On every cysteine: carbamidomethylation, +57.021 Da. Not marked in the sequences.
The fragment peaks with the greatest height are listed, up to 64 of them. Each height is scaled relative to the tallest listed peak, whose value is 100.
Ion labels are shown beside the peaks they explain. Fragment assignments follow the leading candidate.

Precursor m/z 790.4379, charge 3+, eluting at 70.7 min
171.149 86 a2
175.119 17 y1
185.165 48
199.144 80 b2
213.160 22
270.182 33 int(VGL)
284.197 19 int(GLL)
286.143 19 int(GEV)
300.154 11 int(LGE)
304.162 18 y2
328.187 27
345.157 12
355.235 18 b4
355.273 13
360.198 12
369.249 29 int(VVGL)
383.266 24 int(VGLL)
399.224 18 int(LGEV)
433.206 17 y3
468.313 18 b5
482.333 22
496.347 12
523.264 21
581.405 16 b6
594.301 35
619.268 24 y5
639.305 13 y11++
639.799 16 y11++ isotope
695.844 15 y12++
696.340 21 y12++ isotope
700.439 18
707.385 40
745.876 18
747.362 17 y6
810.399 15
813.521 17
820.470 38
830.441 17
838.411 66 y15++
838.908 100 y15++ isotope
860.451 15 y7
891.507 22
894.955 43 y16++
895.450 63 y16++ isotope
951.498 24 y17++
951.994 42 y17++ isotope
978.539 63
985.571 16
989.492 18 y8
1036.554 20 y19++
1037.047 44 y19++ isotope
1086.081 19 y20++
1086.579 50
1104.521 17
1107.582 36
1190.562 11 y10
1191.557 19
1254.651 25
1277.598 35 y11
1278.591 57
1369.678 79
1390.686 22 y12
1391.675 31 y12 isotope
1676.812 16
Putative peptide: VVVGLLLGEVISSNELKADEER 99%
Molecular formula: C103H177N27O36
Calculated mass: 2368.2850 Da
Precursor mass error: +2.9 ppm
Explained intensity: 58%
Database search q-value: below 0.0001
Protein: Trigger factor (tig, Q7N0L2)
Protein's organism: Photorhabdus laumondii
Observed mass: 2368.292 Da
Probable second peptide in the scan: VIDFESALLAYANR/2 at m/z 791.42, with 213.160: b2 | 328.187: b3 | 360.198: y3 | 523.264: y4 | 594.301: y5 | 707.385: y6 | 820.470: y7 | 891.507: y8 | 978.539: y9 | 1107.582: y10 | 1254.651: y11 | 1369.678: y12

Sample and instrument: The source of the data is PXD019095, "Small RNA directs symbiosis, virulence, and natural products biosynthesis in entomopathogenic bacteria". Origin (species): Photorhabdus laumondii. Protease for the digest: trypsin. Note that the instrument was Q Exactive.